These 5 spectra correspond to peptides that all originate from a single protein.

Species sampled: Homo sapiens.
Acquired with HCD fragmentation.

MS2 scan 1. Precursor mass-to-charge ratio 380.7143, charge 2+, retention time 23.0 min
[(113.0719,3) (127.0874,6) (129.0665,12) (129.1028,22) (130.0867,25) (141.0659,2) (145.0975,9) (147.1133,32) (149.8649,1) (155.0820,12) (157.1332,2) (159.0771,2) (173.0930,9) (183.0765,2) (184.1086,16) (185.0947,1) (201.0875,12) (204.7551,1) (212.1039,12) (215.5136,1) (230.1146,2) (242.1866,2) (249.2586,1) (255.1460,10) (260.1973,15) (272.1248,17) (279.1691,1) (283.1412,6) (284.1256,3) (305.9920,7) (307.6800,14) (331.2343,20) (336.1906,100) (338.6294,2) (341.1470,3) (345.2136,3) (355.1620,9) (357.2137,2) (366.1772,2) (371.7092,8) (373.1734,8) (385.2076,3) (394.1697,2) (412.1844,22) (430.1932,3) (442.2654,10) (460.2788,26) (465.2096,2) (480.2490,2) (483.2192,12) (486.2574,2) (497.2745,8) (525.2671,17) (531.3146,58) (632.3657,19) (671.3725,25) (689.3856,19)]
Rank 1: AGTAEAIK, secure
Labelled peaks: 336.1906 -> y7-H2O++; 531.3146 -> y5+; 147.1133 -> y1+; 460.2788 -> y4+; 130.0867 -> y1-NH3+; 671.3725 -> y7-H2O+; 129.1028 -> y1-H2O+; 412.1844 -> b5-H2O+; 331.2343 -> y3+; 689.3856 -> y7+; 632.3657 -> y6+; 272.1248 -> int(AEA); 260.1973 -> y2+; 307.6800 -> y6-H2O++; 155.0820 -> int(TA-H2O); 129.0665 -> b2+; 201.0875 -> int(AE); 483.2192 -> b6-H2O+; 212.1039 -> b3-H2O+; 442.2654 -> y4-H2O+; 173.0930 -> int(TA); 145.0975 -> int(TA-CO); 371.7092 -> parent-H2O++; 373.1734 -> int(TAEA); 283.1412 -> b4-H2O+; 385.2076 -> int(AEAI); 430.1932 -> b5+; 159.0771 -> int(GT); 230.1146 -> b3+; 183.0765 -> int(AE-H2O); 242.1866 -> y2-H2O+; 141.0659 -> int(GT-H2O)

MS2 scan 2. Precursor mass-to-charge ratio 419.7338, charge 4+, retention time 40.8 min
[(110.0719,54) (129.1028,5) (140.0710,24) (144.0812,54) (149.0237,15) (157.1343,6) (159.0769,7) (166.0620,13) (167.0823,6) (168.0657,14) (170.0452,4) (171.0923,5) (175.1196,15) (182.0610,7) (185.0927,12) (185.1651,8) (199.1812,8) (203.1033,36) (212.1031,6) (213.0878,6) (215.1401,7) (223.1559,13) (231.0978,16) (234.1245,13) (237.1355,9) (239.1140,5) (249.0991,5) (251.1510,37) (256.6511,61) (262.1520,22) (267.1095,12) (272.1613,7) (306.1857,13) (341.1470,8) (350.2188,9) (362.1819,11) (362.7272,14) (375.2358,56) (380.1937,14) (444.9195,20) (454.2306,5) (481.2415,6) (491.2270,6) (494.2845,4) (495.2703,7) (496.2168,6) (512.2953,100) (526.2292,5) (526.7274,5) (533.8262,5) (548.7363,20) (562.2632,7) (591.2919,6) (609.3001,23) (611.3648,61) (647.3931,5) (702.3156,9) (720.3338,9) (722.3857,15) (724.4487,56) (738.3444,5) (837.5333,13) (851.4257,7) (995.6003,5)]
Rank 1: TEIHEASAILVHLSR, secure
Labelled peaks: 512.2953 -> y4+; 256.6511 -> y4++; 611.3648 -> y5+; 375.2358 -> y3+; 724.4487 -> y6+; 110.0719 -> immonium H; 251.1510 -> int(IH); 203.1033 -> a2+; 262.1520 -> y2+; 444.9195 -> y12+++; 231.0978 -> b2+; 175.1196 -> y1+; 380.1937 -> int(EIH); 362.7272 -> y6++; 223.1559 -> int(IH-CO); 306.1857 -> y5++; 837.5333 -> y7+; 267.1095 -> int(HE); 362.1819 -> int(EIH-H2O); 350.2188 -> int(LVH); 237.1355 -> int(VH); 272.1613 -> int(SAI); 495.2703 -> y4-NH3+; 159.0769 -> int(AS); 481.2415 -> b4+; 213.0878 -> b2-H2O+; 249.0991 -> int(HE-H2O); 995.6003 -> y9+; 533.8262 -> y10++; 239.1140 -> int(HE-CO); 494.2845 -> y4-H2O+

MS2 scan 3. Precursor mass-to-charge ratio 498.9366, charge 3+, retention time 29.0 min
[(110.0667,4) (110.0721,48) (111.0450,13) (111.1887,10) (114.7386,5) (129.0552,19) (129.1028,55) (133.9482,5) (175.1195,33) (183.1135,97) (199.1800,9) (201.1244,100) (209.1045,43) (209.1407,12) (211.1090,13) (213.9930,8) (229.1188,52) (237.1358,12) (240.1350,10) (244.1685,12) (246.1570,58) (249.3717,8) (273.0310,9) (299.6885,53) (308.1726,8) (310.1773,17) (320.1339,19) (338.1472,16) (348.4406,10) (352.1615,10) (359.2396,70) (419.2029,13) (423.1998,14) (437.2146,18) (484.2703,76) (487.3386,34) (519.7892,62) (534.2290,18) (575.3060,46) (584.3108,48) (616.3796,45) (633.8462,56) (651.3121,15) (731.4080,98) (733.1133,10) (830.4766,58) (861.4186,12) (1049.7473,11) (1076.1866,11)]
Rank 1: EVVEAHVDQKNKV, secure
Labelled peaks: 201.1244 -> a2+; 731.4080 -> y6+; 484.2703 -> y8++; 519.7892 -> y9++; 830.4766 -> y7+; 633.8462 -> y11++; 229.1188 -> b2+; 110.0721 -> immonium H; 584.3108 -> y10++; 575.3060 -> y10-H2O++; 616.3796 -> y5+; 209.1045 -> int(AH); 320.1339 -> int(EAH-H2O); 437.2146 -> int(VEAH); 310.1773 -> b3-H2O+; 338.1472 -> int(EAH); 423.1998 -> int(AHVD); 211.1090 -> b2-H2O+; 237.1358 -> int(HV); 209.1407 -> int(HV-CO); 861.4186 -> b8-H2O+; 352.1615 -> int(HVD); 308.1726 -> int(AHV)

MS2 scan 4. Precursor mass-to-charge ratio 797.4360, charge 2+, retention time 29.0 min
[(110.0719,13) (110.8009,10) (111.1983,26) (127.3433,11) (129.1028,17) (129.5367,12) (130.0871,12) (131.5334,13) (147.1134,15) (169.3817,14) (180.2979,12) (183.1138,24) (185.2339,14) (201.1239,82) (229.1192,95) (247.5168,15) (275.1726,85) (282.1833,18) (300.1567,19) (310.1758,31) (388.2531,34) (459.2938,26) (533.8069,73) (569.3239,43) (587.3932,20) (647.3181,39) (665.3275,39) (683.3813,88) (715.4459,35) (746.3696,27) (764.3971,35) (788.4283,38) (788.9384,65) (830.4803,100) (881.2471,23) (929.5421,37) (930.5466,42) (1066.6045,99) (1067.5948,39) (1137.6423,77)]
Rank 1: EVVEAHVDQKNKVV, secure
Labelled peaks: 830.4803 -> y7+; 1066.6045 -> y9+; 229.1192 -> b2+; 683.3813 -> y12++; 201.1239 -> a2+; 1137.6423 -> y10+; 533.8069 -> y9++; 569.3239 -> y10++; 930.5466 -> y8+ 13C; 647.3181 -> b6-H2O+; 665.3275 -> b6+; 788.4283 -> parent-H2O++; 929.5421 -> y8+; 715.4459 -> y6+; 764.3971 -> b7+; 310.1758 -> b3-H2O+; 459.2938 -> y4+; 587.3932 -> y5+; 300.1567 -> int(VEA); 110.0719 -> immonium H

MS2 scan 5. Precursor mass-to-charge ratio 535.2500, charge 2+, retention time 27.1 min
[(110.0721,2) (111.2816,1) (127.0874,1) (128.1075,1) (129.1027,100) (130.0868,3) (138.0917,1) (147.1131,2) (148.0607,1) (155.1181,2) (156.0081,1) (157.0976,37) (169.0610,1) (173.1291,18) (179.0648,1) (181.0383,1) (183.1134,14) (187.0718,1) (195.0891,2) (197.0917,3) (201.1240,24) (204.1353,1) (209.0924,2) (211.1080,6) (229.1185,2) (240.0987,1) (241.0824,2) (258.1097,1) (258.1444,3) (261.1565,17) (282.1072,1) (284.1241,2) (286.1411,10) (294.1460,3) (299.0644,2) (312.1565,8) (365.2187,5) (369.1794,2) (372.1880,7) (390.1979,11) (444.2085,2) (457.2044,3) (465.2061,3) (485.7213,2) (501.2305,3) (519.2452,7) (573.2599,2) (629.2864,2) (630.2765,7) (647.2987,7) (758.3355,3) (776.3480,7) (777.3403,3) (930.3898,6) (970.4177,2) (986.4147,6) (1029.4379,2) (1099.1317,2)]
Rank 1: VGHEQEEGGK, secure
Labelled peaks: 129.1027 -> a2+; 157.0976 -> b2+; 261.1565 -> y3+; 390.1979 -> y4+; 776.3480 -> y7+; 519.2452 -> y5+; 647.2987 -> y6+; 372.1880 -> y4-H2O+; 630.2765 -> y6-NH3+; 758.3355 -> y7-H2O+; 457.2044 -> y8++; 501.2305 -> y5-H2O+; 130.0868 -> y1-NH3+; 970.4177 -> y9+; 147.1131 -> y1+; 485.7213 -> y9++; 195.0891 -> int(GH); 629.2864 -> y6-H2O+; 110.0721 -> immonium H; 258.1097 -> int(EQ); 240.0987 -> int(EQ-H2O); 204.1353 -> y2+; 187.0718 -> int(EG); 169.0610 -> int(EG-H2O)

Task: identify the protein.
Glutamine amidotransferase-like class 1 domain-containing protein 3, mitochondrial (GATD3, P0DPI2).

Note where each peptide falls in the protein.
TEIHEASAILVHLSR (58-72), VGHEQEEGGK (194-203), AGTAEAIK (207-214), EVVEAHVDQKNKV (224-236), EVVEAHVDQKNKVV (224-237).

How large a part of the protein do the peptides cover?
They account for 47 of the protein's 268 residues (18%).